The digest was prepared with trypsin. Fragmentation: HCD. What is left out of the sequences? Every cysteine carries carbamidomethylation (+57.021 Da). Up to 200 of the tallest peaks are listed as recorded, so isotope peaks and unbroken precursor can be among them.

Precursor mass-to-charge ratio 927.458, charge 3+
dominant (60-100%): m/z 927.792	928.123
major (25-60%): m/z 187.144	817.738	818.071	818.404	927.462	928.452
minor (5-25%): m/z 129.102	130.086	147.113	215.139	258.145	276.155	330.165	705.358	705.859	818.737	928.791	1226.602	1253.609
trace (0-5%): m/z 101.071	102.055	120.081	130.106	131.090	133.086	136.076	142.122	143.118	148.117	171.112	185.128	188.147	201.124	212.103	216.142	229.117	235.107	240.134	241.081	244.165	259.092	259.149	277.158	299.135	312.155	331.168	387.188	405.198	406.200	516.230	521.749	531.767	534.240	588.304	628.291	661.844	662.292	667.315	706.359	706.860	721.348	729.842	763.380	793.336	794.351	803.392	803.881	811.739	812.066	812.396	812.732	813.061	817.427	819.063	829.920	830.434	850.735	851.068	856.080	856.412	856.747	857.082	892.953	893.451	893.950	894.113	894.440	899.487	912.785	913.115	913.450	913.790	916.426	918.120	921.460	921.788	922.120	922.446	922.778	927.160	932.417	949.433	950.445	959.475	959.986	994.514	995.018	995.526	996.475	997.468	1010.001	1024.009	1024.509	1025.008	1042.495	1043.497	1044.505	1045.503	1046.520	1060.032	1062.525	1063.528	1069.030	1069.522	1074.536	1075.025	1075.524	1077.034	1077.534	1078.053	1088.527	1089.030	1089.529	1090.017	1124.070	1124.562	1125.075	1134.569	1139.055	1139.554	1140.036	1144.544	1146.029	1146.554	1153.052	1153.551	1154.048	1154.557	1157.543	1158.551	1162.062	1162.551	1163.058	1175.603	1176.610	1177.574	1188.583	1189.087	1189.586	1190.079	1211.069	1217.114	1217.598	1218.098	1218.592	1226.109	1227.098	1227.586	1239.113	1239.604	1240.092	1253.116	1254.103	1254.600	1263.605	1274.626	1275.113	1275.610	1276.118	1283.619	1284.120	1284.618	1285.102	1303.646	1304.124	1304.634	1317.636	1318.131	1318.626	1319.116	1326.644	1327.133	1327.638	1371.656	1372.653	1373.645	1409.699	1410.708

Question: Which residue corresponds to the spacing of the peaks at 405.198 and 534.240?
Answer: The gap equals 129.042 and corresponds to glutamate (E), which has a residue mass of 129.043.

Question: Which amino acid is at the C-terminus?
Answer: K, that is, lysine.

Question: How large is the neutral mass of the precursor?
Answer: Using (m/z − 1.00728) × 3, the mass is 2779.352 Da.

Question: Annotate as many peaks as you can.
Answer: 101.071 -> immonium Q, 102.055 -> immonium E, 120.081 -> immonium F, 129.102 -> y1-H2O, 130.086 -> y1-NH3, 130.106 -> y1-H2O+i, 131.090 -> y1-NH3+i, 147.113 -> y1, 148.117 -> y1+i, 187.144 -> a2, 188.147 -> a2+i, 201.124 -> internal LD-CO, 212.103 -> internal PN, 215.139 -> b2, 216.142 -> b2+i, 229.117 -> internal LD, 235.107 -> internal SF, 241.081 -> internal EE-H2O, 258.145 -> y2-H2O, 259.092 -> internal EE, 259.149 -> y2-H2O+i, 276.155 -> y2, 277.158 -> y2+i, 299.135 -> internal PNS, 312.155 -> b3-H2O, 330.165 -> b3, 331.168 -> b3+i, 387.188 -> y3-H2O, 405.198 -> y3, 406.200 -> y3+i, 516.230 -> y4-H2O, 531.767 -> y8^2, 534.240 -> y4, 588.304 -> y9^2, 628.291 -> b6, 661.844 -> y10^2, 662.292 -> y5, 667.315 -> internal PNSPRD, 705.358 -> y11^2, 705.859 -> y11^2+i, 706.359 -> y11^2+2i, 706.860 -> y11^2+3i, 729.842 -> b13^2, 793.336 -> y6, 803.392 -> b14^2, 817.738 -> y20^3, 818.071 -> y20^3+i, 818.404 -> y20^3+2i, 818.737 -> y20^3+3i, 856.080 -> y21^3, 856.412 -> y21^3+i, 856.747 -> y21^3+2i, 857.082 -> y21^3+3i, 892.953 -> y14^2, 893.451 -> y14^2+i, 893.950 -> y14^2+2i, 921.460 -> precursor-H2O^3, 921.788 -> precursor-NH3^3, 922.120 -> precursor-NH3^3+i, 922.446 -> precursor-NH3^3+2i, 922.778 -> precursor-NH3^3+3i, 927.462 -> precursor^3, 927.792 -> precursor^3+i, 928.123 -> precursor^3+2i, 928.452 -> precursor^3+3i, 932.417 -> y7-NH3, 949.433 -> y7, 950.445 -> y7+i, 994.514 -> b17^2, 995.018 -> b17^2+i, 995.526 -> b17^2+2i, 996.475 -> b9, 1060.032 -> b18^2, 1062.525 -> y8, 1063.528 -> y8+i, 1077.034 -> y17^2, 1077.534 -> y17^2+i, 1124.070 -> b19^2, 1124.562 -> b19^2+i, 1175.603 -> y9, 1176.610 -> y9+i, 1177.574 -> y19^2, 1188.583 -> b20^2, 1189.087 -> b20^2+i, 1189.586 -> b20^2+2i, 1190.079 -> b20^2+3i, 1217.114 -> y20-H2O^2, 1217.598 -> y20-NH3^2, 1218.098 -> y20-NH3^2+i, 1218.592 -> y20-NH3^2+2i, 1226.109 -> y20^2, 1226.602 -> y20^2+i, 1227.098 -> y20^2+2i, 1239.604 -> b11-NH3, 1253.116 -> b21^2, 1253.609 -> b21^2+i, 1254.103 -> b21^2+2i, 1254.600 -> b21^2+3i, 1274.626 -> y21-H2O^2, 1275.113 -> y21-NH3^2, 1275.610 -> y21-NH3^2+i, 1276.118 -> y21-NH3^2+2i, 1283.619 -> y21^2, 1284.120 -> y21^2+i, 1284.618 -> y21^2+2i, 1317.636 -> b22^2, 1318.131 -> b22^2+i, 1318.626 -> b22^2+2i, 1371.656 -> b12, 1372.653 -> b12+i, 1373.645 -> b12+2i, 1409.699 -> y11, 1410.708 -> y11+i

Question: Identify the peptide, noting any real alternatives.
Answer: TLDPNSPRDFIDSFLIRMQEEEK (prob. 99%)